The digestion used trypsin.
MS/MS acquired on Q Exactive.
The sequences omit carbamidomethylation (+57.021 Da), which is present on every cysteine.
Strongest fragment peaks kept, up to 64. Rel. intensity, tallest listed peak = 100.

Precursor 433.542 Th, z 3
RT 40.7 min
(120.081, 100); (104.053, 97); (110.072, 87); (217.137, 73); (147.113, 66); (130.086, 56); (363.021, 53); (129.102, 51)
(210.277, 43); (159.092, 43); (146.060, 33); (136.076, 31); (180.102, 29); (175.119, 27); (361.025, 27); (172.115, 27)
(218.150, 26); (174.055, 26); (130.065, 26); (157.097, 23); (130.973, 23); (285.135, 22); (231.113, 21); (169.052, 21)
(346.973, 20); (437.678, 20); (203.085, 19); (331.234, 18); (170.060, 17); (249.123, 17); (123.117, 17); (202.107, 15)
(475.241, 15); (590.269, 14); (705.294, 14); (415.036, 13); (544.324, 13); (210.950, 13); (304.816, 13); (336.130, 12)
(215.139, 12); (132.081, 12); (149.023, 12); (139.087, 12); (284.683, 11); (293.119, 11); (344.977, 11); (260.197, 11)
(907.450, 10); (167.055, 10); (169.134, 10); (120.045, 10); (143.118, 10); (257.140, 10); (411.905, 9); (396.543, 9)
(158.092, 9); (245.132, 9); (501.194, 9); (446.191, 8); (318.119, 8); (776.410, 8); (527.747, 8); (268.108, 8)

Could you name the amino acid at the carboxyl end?
Lysine, i.e. K.

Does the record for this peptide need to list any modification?
Yes; oxidation on M3.

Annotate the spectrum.
imm(M) 104.053; imm(H) 110.072; imm(F) 120.081; y1-18 129.102; y1-17 130.086; y1 147.113; a2 217.137; b2 245.132; y2 260.197; b7-18^2 437.678; internal-MTMH 501.194; y8^2 527.747; y4 544.324; y6 776.410; y7 907.450

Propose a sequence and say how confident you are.
- MIM(+15.99)MTMHFIK - very likely
- MIMM(+15.99)TMHFIK - long shot
These differ only in where the modification sits.

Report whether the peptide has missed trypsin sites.
Count: 0.

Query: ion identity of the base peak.
The peak at m/z 120.081 is imm(F): the immonium ion of phenylalanine.